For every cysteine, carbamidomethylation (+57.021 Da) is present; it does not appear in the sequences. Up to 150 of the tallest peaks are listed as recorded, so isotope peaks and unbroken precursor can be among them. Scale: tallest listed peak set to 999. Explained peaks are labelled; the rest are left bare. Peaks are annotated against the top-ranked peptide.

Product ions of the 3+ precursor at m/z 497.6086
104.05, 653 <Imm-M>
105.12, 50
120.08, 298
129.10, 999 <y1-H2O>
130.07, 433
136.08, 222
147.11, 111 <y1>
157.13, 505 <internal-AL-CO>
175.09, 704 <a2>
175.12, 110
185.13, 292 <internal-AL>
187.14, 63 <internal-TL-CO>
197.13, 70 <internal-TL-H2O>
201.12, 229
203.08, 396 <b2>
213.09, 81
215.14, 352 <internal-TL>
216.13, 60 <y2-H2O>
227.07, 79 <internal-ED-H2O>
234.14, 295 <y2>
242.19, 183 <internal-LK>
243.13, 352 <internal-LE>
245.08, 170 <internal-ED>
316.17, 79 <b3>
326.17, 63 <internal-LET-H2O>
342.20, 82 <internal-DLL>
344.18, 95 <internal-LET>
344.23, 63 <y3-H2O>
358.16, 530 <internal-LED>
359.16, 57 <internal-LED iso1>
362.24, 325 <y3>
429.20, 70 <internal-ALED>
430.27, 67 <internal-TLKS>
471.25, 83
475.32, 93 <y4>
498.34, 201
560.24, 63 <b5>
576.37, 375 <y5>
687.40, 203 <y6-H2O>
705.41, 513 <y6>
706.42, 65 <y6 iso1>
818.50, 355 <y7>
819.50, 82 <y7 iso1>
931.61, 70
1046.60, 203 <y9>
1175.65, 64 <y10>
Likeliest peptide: MALEDLLETLKSK - very strong
Elemental formula: C65H115N15O22S | Bonds covered: 11 of 12 | Order not fixed by the main ion series: M1-A2

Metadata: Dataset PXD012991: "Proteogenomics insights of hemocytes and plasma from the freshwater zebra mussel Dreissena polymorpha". The sample analysed here came from Dreissena polymorpha. Proteins run briefly into SDS-PAGE, excised as a single band, trypsin digested; peptides analysed by LC-MS/MS on a Q Exactive HF. The enzyme used for digestion was trypsin.